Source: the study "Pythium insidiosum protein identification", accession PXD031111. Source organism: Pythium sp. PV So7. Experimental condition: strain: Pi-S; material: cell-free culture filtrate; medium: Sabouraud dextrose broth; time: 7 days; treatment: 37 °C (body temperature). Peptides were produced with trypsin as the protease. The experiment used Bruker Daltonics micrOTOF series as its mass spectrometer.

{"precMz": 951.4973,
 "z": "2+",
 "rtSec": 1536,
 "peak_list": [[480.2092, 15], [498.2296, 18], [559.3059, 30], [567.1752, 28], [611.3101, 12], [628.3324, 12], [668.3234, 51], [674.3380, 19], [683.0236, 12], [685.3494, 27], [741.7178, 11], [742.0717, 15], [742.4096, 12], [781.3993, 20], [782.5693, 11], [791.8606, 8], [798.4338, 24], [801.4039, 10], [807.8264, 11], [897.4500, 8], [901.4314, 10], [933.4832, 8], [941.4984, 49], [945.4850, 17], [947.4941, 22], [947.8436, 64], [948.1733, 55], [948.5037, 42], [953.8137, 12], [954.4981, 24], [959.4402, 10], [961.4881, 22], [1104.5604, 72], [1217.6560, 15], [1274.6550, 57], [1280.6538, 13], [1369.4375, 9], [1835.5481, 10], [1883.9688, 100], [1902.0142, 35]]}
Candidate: unassigned
Neutral mass: 1900.980 Da